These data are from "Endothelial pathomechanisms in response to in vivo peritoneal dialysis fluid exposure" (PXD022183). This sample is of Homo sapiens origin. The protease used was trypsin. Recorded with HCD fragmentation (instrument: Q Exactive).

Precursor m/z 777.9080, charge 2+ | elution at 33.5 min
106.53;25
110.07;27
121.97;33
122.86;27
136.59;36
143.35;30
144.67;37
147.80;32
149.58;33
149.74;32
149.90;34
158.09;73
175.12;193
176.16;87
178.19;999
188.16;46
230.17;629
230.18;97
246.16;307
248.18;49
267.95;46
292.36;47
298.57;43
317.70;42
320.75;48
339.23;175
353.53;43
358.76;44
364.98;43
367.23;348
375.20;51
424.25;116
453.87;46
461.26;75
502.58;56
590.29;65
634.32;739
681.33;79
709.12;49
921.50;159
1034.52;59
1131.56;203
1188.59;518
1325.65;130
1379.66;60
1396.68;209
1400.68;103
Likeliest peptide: [TMT6plex]-HGPLTADGTTEAR (0.99)
Molecular formula: C62[13C]4H108N19[15N]O23
Monoisotopic mass: 1553.8001 Da
Mass error: +0.9 ppm
Bonds covered: 7 of 12
Precursor neutral mass: 1553.801 Da
Residues whose order the peaks leave open: L4-D7, G8-T10
Assignments:
ion	m/z
y(1)	175.12
y(2)	246.16
y(3)	375.20
y(6)	634.32
y(10)	1034.52
y(11)	1131.56
y(12)	1188.59
b(1)	367.23
b(2)	424.25
b(7)	921.50
b(7)^2	461.26
y(1)-NH3	158.09
a(1)	339.23
immonium H	110.07
tag ion	230.17